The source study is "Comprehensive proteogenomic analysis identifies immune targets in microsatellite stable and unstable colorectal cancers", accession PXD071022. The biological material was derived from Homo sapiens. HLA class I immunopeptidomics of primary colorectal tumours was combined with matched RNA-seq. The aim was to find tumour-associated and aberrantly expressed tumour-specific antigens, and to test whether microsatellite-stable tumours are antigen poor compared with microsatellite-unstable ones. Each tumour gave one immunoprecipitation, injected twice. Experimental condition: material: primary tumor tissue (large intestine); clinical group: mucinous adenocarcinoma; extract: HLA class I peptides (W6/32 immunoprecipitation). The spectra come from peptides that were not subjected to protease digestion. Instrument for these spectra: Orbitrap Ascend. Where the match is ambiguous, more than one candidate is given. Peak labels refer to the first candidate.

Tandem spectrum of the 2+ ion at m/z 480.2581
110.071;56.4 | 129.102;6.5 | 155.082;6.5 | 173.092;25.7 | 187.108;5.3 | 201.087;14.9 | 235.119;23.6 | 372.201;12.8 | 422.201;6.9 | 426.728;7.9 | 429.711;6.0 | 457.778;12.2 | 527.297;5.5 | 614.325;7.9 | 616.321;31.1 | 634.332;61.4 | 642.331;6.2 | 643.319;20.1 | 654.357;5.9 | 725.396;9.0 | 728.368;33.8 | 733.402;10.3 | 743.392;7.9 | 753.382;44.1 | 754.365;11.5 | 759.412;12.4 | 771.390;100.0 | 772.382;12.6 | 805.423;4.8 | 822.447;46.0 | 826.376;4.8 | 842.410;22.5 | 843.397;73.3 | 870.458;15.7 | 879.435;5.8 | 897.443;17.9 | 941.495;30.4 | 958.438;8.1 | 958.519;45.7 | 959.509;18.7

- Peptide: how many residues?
  Residues: 9.

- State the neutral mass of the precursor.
  M = (m/z − 1.00728) × 2 = 958.502 Da.

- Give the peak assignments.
  654.357 (y6+), 725.396 (y7+), 822.447 (y8+), 235.119 (b2+), 634.332 (b6+), 771.390 (b7+), 870.458 (b8+), 805.423 (y8-NH3+), 616.321 (b6-H2O+), 753.382 (b7-H2O+), 754.365 (b7-NH3+), 426.728 (b8-H2O++), 743.392 (a7+), 959.509 (prec+), 155.082 (AT-H2O internal), 173.092 (AT internal), 110.071 (immonium H)

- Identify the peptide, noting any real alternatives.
  HPATLNHVA
P(correct): 0.99

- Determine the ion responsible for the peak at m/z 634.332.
  mz=634.332; ion=b6+; description=the first 6 residues (HPATLN), charge 1+

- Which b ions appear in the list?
  b2, b6, b7 and b8.